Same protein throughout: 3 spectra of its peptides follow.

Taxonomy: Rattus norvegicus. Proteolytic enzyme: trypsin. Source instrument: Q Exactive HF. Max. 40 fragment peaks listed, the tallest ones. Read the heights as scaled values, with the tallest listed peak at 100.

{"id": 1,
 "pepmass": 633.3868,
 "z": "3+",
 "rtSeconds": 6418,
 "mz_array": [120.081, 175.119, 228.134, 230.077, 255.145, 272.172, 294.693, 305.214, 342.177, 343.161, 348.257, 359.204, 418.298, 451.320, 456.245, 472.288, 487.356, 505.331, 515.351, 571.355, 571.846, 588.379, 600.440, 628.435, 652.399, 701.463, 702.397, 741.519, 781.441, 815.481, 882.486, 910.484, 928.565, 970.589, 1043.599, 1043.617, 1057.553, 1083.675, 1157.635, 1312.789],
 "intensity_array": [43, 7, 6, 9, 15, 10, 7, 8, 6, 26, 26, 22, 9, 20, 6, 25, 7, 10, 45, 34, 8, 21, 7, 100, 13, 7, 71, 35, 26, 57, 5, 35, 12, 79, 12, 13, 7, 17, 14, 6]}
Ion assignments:
m/z 175.119: y1
m/z 272.172: y2
m/z 359.204: y3
m/z 472.288: y4
m/z 571.355: y5
m/z 702.397: y6
m/z 815.481: y7
m/z 928.565: y8
m/z 1043.599: y9
m/z 1157.635: y10
m/z 515.351: b2
m/z 628.435: b3
m/z 741.519: b4
m/z 970.589: b6
m/z 1083.675: b7
m/z 255.145: y2-NH3
m/z 342.177: y3-NH3
m/z 228.134: y4-NH3^2
m/z 487.356: a2
m/z 600.440: a3
m/z 230.077: internal-ND
m/z 343.161: internal-LND
m/z 456.245: internal-LLND
m/z 305.214: tag ion
Suggested sequence: [+304.2071]-PLLLNDLLMVLSPR
Est. probability: 99%

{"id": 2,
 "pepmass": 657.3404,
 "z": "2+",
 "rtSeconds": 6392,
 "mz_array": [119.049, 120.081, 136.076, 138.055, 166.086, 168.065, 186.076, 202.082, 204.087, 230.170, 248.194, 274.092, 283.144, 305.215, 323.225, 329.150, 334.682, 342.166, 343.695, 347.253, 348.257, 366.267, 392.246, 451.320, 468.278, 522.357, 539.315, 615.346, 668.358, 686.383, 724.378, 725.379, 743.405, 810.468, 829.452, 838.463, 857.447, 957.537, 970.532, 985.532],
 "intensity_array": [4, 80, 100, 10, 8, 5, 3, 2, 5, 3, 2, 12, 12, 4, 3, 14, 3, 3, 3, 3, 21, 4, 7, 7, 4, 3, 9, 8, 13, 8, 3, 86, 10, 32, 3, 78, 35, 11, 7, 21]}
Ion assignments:
m/z 166.086: y1
m/z 329.150: y2
m/z 392.246: b1
m/z 539.315: b2
m/z 668.358: b3
m/z 725.379: b4
m/z 838.463: b5
m/z 985.532: b6
m/z 810.468: a5
m/z 957.537: a6
m/z 120.081: immonium F
m/z 136.076: immonium Y
m/z 305.215: tag ion
Suggested sequence: [+304.2071]-SFEGLFYF
Est. probability: 99%

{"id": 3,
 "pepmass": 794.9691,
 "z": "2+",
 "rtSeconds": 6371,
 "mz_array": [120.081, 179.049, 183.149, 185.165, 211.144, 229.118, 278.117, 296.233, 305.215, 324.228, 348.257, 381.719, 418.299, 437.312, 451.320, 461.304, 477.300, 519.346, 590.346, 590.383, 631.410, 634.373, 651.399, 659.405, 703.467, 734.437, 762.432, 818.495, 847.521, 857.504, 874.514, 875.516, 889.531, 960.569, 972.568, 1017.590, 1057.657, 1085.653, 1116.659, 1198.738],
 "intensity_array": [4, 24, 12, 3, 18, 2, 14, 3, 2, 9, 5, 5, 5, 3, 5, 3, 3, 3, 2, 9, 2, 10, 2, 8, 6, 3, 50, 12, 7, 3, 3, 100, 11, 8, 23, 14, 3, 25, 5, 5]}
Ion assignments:
m/z 179.049: y1
m/z 278.117: y2
m/z 418.299: b1
m/z 519.346: b2
m/z 634.373: b3
m/z 762.432: b4
m/z 875.516: b5
m/z 972.568: b6
m/z 1085.653: b7
m/z 1198.738: b8
m/z 857.504: b5-H2O
m/z 734.437: a4
m/z 847.521: a5
m/z 1057.657: a7
m/z 183.149: internal-LP-CO
m/z 211.144: internal-LP
m/z 324.228: internal-LPL
m/z 437.312: internal-LPLI
m/z 305.215: tag ion
Suggested sequence: [+304.2071]-LTDQLPLIIVC[+57.0215]
Est. probability: 99%

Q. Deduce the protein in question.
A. Clathrin heavy chain 1 (Cltc, P11442).